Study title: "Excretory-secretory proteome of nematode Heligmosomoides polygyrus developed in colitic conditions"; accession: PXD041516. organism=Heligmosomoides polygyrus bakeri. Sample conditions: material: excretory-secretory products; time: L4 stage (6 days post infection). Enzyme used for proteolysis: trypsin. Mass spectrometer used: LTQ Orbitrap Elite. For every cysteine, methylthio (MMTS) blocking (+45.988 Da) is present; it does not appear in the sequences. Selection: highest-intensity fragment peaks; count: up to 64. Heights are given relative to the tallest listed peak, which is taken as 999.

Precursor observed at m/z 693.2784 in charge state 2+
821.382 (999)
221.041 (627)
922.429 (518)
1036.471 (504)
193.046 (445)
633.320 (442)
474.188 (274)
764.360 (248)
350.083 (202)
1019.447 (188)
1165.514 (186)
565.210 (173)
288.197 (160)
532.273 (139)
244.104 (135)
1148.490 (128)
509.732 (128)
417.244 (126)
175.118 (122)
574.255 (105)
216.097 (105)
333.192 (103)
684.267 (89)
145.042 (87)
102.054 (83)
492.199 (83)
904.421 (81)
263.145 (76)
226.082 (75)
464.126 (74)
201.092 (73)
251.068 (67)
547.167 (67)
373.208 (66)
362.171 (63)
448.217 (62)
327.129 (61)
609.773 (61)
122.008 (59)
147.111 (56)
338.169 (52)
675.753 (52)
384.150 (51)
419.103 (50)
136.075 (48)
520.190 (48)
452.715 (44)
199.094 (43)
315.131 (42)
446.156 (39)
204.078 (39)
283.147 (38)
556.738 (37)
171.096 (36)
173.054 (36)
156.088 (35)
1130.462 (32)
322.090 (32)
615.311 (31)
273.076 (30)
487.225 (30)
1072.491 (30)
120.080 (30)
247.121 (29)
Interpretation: CAQ(deam)NTGMTDELR
Confidence: 99%
Molecular formula: C52H88N16O22S3 | Calculated mass: 1384.5421 Da | Precursor error: +0.1 ppm | Bond coverage: 9 of 11 | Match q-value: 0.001 | Source protein: SCP domain-containing protein (HPBE_LOCUS4593, A0A183FE39) | Observed mass: 1384.542 Da | Order taken from the database: C1-A2, E10-L11
Annotated peaks: {"102.05": "imm. E", "122.01": "a1+", "175.12": "y1+", "193.05": "a2+", "216.10": "internal-NT", "221.04": "b2+", "315.13": "internal-AQ(deam)N", "322.09": "a3+", "350.08": "b3+", "417.24": "y3+", "452.72": "y8-H2O++", "464.13": "b4+", "509.73": "y9-H2O++", "532.27": "y4+", "547.17": "b5-H2O+", "574.26": "y10-H2O++", "609.77": "y11-H2O++", "615.31": "y5-H2O+", "633.32": "y5+", "684.27": "prec-H2O++", "764.36": "y6+", "821.38": "y7+", "904.42": "y8-H2O+", "922.43": "y8+", "1019.45": "y9-NH3+", "1036.47": "y9+", "1148.49": "y10-NH3+", "1165.51": "y10+"}